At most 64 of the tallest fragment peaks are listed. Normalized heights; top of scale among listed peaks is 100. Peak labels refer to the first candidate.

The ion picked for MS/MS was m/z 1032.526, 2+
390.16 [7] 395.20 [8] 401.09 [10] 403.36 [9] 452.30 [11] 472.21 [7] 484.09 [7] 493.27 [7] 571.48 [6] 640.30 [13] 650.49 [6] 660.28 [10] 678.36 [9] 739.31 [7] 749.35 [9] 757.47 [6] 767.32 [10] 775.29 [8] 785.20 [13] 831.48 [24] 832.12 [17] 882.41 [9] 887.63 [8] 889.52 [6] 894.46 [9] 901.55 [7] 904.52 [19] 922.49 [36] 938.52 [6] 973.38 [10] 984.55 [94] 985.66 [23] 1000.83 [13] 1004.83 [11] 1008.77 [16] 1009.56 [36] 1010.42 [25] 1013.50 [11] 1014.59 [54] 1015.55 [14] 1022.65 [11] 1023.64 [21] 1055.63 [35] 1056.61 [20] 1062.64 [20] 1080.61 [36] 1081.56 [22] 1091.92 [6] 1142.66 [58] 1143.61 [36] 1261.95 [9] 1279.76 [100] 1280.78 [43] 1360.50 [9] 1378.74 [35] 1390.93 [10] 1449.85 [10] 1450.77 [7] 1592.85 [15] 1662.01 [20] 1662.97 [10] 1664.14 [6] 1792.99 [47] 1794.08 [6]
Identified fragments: 571.48 -> y5; 887.63 -> y8 +SQT; 984.55 -> y9 +P; 1055.63 -> y10 +A; 1142.66 -> y11 +S; 1279.76 -> y12 +H; 640.30 -> y12++; 1378.74 -> y13 +V; 1449.85 -> y14 +A; 1662.01 -> y16 +PD; 831.48 -> y16++; 938.52 -> y18++ +LT; 403.36 -> b4; 922.49 -> b9; 1009.56 -> b10 +S; 1080.61 -> b11 +A; 1592.85 -> b16; 1792.99 -> b18 +AE; 767.32 -> b8-H2O; 904.52 -> b9-H2O; 1062.64 -> b11-H2O; 757.47 -> a8; 894.46 -> a9; 1023.64 -> precursor-H2O++; 985.66 -> y9 M+1; 1010.42 -> b10 M+1; 1056.61 -> y10 M+1; 1081.56 -> b11 M+1; 1143.61 -> y11 M+1; 1280.78 -> y12 M+1; 1450.77 -> y14 M+1; 1662.97 -> y16 M+1; 1794.08 -> b18 M+1
Leading candidate: TSLTPDAVHSAPSQTVAEPR, 0.99
Mods: none; Bonds covered: 12 of 19; Taxon: Cutibacterium granulosum

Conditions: This one is from Cutibacterium granulosum DSM 20700. The protease here was trypsin. These are CID spectra acquired on Orbitrap Fusion Lumos. Fragment masses are of low resolution, good to about 0.5 m/z.